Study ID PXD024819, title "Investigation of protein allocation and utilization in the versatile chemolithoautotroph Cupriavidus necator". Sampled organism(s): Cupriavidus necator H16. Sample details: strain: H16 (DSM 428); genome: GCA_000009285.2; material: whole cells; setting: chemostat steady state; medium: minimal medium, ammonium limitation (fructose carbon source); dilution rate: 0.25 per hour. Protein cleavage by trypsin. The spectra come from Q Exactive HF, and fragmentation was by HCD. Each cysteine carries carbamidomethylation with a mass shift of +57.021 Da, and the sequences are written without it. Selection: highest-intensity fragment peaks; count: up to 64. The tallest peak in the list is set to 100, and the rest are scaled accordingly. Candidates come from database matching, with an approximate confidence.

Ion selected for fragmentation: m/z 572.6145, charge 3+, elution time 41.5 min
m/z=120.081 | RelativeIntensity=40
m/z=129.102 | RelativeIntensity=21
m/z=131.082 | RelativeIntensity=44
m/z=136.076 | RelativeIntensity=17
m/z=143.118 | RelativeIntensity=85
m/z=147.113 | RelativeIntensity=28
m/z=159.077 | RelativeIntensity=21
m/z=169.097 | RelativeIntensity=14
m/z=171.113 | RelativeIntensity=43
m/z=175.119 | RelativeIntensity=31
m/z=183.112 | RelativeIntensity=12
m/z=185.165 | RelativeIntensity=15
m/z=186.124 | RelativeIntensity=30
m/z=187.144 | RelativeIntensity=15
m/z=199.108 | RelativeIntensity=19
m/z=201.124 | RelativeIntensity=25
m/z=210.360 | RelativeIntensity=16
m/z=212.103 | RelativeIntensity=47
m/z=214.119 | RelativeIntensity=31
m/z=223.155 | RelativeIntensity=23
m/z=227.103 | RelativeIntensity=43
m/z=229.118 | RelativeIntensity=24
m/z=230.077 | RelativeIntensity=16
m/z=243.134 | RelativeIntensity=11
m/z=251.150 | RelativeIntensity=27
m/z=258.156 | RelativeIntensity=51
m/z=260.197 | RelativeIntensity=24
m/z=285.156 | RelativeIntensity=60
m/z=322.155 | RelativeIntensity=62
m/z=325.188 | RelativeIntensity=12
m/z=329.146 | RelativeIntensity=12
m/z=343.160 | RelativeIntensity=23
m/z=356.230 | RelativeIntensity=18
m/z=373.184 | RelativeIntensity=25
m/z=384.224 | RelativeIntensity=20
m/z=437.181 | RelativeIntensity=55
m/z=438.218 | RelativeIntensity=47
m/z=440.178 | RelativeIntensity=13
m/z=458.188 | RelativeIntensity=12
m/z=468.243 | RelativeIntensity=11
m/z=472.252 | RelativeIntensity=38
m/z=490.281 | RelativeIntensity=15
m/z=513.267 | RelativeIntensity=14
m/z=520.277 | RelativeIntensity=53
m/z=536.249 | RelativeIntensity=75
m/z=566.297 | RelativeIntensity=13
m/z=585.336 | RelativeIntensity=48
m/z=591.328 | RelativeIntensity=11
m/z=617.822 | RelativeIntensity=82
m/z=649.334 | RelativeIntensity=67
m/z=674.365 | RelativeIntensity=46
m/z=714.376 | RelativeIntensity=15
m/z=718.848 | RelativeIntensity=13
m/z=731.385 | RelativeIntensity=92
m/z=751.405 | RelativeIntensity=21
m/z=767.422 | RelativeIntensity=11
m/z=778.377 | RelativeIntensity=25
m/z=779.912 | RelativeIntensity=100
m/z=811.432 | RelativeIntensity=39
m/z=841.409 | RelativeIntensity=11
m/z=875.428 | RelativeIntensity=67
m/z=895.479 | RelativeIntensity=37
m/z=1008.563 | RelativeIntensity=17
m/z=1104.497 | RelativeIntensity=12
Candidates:
#1 GLNVEVNDPELVDM[+15.9949]R: confident
Error: +1.2 ppm | Share of listed intensity explained: 46% | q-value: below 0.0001 | Protein match: NAD-reducing hydrogenase HoxS subunit gamma (hoxU, P22318) | Location: 68-82 | Protein's organism: Cupriavidus necator | Observed mass: 1714.822 Da | Order not fixed by the main ion series: G1-L2, N7-D8
Matched peaks:
ion	m/z
a2+	143.118
b2+	171.113
y1+	175.119
y2-CH4SO+	258.156
b3+	285.156
y2+	322.155
internal VND	329.146
internal NVE	343.160
a4+	356.230
y3-CH4SO+	373.184
b4+	384.224
y3+	437.181
y7++	438.218
internal EVND	458.188
y4-CH4SO+	472.252
b5+	513.267
y4+	536.249
y5-CH4SO+	585.336
y5+	649.334
y6-CH4SO+	714.376
y6+	778.377
y7-CH4SO+	811.432
b8+	841.409
y7+	875.428
y9+	1104.497